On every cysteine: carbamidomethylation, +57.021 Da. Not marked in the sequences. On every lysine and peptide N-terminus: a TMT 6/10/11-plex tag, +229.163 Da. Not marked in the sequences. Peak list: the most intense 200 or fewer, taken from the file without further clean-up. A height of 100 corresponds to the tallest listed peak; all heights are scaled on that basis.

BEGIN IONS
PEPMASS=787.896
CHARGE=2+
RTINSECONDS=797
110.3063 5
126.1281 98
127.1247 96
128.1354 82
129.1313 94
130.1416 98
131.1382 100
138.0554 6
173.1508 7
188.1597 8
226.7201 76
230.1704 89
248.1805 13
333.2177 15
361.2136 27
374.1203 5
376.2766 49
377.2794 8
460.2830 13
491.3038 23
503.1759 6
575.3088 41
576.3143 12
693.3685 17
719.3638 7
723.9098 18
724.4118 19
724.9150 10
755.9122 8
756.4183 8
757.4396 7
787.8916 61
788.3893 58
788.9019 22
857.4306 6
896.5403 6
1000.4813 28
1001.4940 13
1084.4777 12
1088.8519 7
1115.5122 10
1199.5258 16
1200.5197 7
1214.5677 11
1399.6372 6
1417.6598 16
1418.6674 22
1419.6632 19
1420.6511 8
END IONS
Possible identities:
1. MVDGSYSDDK (99%)
Chemical formula: C61[13C]8H109N13[15N]2O24S
Theoretical neutral mass: 1573.7700 Da
Matched intensity: 79%
Bond coverage: 7 of 9
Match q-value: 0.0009
Annotated peaks: {"126.13": "reporter ion", "127.12": "reporter ion", "128.14": "reporter ion", "129.13": "reporter ion", "130.14": "reporter ion", "131.14": "reporter ion", "230.17": "whole tag", "333.22": "a1", "361.21": "b1", "376.28": "y1", "377.28": "y1 13C", "460.28": "b2", "491.30": "y2", "575.31": "b3", "576.31": "b3 13C", "693.37": "y4", "719.36": "b5", "787.89": "parent²⁺", "788.39": "parent²⁺ 13C", "788.90": "parent²⁺ 13C2", "1000.48": "y7", "1001.49": "y7 13C", "1084.48": "b8", "1115.51": "y8", "1199.53": "b9", "1200.52": "b9 13C", "1214.57": "y9"}

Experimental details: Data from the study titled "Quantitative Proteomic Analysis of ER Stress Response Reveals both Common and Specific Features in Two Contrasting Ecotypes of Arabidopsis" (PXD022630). Derived from Arabidopsis thaliana. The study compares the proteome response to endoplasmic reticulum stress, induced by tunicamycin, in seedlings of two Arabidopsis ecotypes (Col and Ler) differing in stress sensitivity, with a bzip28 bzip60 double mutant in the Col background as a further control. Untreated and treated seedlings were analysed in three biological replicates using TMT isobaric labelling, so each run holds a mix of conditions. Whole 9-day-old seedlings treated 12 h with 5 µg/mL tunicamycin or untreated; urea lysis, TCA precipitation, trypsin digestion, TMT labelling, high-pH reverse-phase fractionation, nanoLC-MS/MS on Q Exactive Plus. Conditions of this sample: material: whole seedlings. Protease: trypsin. These are HCD spectra.